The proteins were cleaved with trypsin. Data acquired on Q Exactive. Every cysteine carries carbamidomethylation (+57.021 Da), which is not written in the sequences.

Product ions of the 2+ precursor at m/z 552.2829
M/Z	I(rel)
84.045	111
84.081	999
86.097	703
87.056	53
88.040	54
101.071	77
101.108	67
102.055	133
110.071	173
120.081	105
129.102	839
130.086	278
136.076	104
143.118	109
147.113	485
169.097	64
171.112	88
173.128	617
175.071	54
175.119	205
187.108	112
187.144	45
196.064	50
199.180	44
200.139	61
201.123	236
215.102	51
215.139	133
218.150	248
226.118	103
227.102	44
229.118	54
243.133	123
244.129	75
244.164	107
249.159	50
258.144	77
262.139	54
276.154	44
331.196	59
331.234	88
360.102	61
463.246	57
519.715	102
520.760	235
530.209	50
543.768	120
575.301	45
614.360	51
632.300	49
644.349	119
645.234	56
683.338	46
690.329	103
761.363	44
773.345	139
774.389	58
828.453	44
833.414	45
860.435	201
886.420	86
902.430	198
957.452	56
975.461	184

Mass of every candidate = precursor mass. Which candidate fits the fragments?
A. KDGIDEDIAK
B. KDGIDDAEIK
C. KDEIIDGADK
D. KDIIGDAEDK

A
b and y ion matches: 10 for A, 7 for B, 6 for C and 6 for D.

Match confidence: 0.99
Fragment matches:
84.081 → Imm-K-NH3
129.102 → y(1)-H2O
86.097 → Imm-L/I
147.113 → y(1)
130.086 → y(1)-NH3
218.150 → y(2)
201.123 → y(2)-NH3
860.435 → y(8)
975.461 → y(9)
102.055 → Imm-E
543.768 → precursor-NH3^2+
84.045 → Imm-E-H2O
690.329 → y(6)
226.118 → b(2)-H2O
331.234 → y(3)
886.420 → b(8)
244.129 → b(2)
101.108 → a(1)
200.139 → y(2)-H2O
360.102 → int DED
957.452 → b(9)
88.040 → Imm-D
575.301 → y(5)
227.102 → b(2)-NH3